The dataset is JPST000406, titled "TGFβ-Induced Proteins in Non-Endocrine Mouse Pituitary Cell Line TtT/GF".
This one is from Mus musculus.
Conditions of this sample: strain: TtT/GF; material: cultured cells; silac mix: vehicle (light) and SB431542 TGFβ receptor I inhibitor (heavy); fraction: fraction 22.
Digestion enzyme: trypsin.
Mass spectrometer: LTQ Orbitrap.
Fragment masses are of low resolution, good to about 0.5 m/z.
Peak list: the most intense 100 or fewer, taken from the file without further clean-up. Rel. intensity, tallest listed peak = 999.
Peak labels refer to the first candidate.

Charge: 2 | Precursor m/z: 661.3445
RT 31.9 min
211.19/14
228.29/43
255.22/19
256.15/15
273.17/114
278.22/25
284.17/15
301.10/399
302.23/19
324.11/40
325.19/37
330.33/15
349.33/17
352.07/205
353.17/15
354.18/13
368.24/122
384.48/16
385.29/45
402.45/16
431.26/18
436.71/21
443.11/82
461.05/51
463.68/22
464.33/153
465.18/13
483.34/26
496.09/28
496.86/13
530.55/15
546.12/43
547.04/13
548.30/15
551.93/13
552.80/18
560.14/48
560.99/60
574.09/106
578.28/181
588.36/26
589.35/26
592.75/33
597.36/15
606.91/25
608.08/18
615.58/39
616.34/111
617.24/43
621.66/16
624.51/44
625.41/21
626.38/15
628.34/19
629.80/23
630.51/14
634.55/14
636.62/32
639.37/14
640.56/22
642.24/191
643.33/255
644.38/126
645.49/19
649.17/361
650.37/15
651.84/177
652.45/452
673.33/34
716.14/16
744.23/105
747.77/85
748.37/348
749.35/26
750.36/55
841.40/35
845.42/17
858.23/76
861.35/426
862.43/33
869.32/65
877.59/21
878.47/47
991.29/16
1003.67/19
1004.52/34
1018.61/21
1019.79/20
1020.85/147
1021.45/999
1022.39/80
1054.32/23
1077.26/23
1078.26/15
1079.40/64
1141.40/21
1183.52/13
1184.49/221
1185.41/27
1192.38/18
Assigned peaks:
- 464.33: y4
- 578.28: y5
- 649.17: y6
- 748.37: y7
- 861.35: y8
- 1021.45: y9
- 1184.49: y10
- 592.75: y10^2+
- 301.10: b2
- 461.05: b3
- 574.09: b4
- 673.33: b5
- 744.23: b6
- 858.23: b7
- 1054.32: b9
- 1141.40: b10
- 560.14: y5-18
- 1004.52: y9-17
- 443.11: b3-18
- 841.40: b7-17
- 273.17: a2
- 546.12: a4
- 652.45: precursor-18^2+
- 465.18: y4 isotope
- 749.35: y7 isotope
- 862.43: y8 isotope
- 1022.39: y9 isotope
- 1185.41: y10 isotope
Sequence: HYC(cam)IVANPVSR(+6)
Confidence: almost certain
Next best: none in contention
Cleavages seen: 9 of 10; From protein: Major vault protein (Mvp, Q9EQK5); Taxon: Mus musculus; Measured neutral mass: 1320.674 Da; Order not fixed by the main ion series: P8-V9